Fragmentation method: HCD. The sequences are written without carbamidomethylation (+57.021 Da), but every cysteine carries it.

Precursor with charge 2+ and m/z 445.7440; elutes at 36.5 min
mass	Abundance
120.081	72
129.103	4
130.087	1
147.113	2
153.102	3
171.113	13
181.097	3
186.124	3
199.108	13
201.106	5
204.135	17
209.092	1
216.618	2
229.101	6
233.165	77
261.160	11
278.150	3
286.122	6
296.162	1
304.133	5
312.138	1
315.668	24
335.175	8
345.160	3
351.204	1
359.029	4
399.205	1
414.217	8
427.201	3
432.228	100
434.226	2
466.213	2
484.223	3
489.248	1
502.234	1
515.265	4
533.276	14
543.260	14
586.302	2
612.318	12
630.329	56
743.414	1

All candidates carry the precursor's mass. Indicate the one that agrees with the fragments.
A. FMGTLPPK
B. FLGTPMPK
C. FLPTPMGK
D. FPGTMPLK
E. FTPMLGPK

C; FLPTPMGK.

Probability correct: 99%
Explained peaks: {"120.08": "F immonium", "129.10": "y1-H2O", "130.09": "y1-NH3", "147.11": "y1", "171.11": "internal PT-CO", "181.10": "internal PT-H2O", "186.12": "y2-H2O", "199.11": "internal PT", "201.11": "internal PM-CO", "204.14": "y2", "216.62": "y4++", "229.10": "internal PM", "233.17": "a2", "261.16": "b2", "278.15": "internal PTP-H2O", "286.12": "internal PMG", "296.16": "internal PTP", "315.67": "y6++", "335.18": "y3", "414.22": "y4-H2O", "427.20": "internal PTPM", "432.23": "y4", "484.22": "internal PTPMG", "515.27": "y5-H2O", "533.28": "y5", "612.32": "y6-H2O", "630.33": "y6", "743.41": "y7"}